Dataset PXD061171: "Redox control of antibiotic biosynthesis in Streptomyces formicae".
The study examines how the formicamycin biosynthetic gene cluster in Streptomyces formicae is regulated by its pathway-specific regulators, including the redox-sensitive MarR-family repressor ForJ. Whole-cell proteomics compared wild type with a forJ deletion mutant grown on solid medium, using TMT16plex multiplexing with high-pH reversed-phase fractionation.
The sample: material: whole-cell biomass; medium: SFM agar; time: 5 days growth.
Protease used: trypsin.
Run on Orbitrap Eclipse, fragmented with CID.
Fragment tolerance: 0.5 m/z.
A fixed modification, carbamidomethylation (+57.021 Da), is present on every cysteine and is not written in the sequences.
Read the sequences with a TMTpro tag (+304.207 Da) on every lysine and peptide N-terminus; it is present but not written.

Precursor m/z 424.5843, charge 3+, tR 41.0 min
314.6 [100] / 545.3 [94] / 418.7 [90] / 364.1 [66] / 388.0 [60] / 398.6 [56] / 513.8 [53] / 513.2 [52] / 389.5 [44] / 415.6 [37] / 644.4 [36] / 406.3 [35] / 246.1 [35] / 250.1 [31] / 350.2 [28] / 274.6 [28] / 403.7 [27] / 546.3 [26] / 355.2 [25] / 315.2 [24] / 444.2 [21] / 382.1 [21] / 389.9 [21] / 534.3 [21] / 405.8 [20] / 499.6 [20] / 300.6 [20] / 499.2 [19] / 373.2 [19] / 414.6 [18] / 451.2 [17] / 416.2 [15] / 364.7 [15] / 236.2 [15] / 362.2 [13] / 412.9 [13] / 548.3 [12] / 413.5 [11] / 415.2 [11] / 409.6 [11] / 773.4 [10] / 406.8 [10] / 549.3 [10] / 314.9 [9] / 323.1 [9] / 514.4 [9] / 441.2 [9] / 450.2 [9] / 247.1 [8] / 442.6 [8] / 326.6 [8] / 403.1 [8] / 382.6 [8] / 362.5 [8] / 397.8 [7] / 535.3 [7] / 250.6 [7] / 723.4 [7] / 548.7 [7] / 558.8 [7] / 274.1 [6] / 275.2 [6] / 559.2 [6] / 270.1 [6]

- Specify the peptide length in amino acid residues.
  Peptide length = 9 residues.

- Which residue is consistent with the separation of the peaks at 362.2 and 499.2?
  Measured gap 137.0 versus residue mass 137.1: a match to histidine (H).

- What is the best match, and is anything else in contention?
  1. GHEVTAVVR (99%)

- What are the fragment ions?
  - 250.1: b2++
- 274.1: y2
- 314.6: b3++
- 355.2: y3-H2O or b4-H2O++
- 362.2: b1
- 364.1: b4++
- 373.2: y3
- 418.7: precursor-H2O+++
- 444.2: y4
- 450.2: b6++
- 499.2: b2
- 545.3: y5
- 546.3: y5 13C
- 644.4: y6
- 773.4: y7

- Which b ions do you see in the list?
  b1, b2, b3, b4 and b6.

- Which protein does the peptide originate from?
  Rrf2-linked NADH-flavin reductase (KY5_3118, A0A291Q9E1), residues 24 to 32 (shared; other genes: 1).